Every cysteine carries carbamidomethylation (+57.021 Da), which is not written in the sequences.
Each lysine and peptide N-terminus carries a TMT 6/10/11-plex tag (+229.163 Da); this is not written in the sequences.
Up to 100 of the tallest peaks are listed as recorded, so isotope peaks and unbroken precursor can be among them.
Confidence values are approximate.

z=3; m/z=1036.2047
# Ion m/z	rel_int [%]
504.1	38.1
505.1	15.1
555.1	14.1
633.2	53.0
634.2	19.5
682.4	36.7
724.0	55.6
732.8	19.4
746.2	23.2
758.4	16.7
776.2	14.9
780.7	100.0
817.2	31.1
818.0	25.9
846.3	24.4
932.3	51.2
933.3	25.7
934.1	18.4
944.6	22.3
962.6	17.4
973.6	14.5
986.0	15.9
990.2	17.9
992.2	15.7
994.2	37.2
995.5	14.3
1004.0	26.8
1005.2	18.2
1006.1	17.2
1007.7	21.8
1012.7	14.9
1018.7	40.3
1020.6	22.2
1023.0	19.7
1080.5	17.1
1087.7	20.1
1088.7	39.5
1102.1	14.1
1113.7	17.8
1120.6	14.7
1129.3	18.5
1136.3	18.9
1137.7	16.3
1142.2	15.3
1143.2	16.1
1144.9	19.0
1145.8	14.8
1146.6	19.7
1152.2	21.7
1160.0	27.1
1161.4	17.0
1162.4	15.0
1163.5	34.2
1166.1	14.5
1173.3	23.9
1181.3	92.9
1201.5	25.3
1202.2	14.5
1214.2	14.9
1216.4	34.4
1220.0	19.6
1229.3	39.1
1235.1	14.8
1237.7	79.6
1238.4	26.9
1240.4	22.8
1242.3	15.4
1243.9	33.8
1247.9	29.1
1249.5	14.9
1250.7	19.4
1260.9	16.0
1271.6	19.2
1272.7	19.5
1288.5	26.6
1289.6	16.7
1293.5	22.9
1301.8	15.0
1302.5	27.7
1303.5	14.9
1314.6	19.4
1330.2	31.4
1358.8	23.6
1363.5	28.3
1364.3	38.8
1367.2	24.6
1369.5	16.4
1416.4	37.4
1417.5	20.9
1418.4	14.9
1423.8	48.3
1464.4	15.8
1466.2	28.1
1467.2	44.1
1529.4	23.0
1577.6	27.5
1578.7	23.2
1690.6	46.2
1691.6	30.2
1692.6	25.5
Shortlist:
#1 SVTTSASGSENLTLIQQEVDALEELSR: 99%
Mods: only the fixed ones
Monoisotopic mass: 3105.5880 Da
Share of listed intensity explained: 30%
Observed mass: 3105.592 Da
Residues whose order the peaks leave open: S1-S5, S7-E10, N11-L12, Q17-V19, E24-S26
What each peak is:
y4: 504.1
y4 isotope: 505.1
y5: 633.2
y5 isotope: 634.2
b13(2+): 732.8
y6: 746.2
b6: 776.2
y7: 817.2
y8: 932.3
y8 isotope: 933.3
y17(2+): 986.0
b10: 1136.3
y21(2+): 1166.1
b21(2+): 1181.3
y22(2+): 1201.5
b22(2+): 1237.7
y11: 1288.5
y11 isotope: 1289.6
b12: 1363.5
y12: 1416.4
y12 isotope: 1417.5
b26(2+): 1467.2
b14: 1577.6
b14 isotope: 1578.7

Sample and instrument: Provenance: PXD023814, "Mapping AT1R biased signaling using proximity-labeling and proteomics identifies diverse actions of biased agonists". The biological source of the sample is Homo sapiens. Sample details: material: cells (streptavidin-enriched proximity-labeled proteins); genotype: doxycycline-inducible AT1R-APEX overexpression; extract: biotin-streptavidin enrichment; method: TMT multiplexed labeling, Orbitrap. Proteolysis: trypsin. Method used for fragmentation: CID. Expect fragment mass errors of up to 0.5 m/z.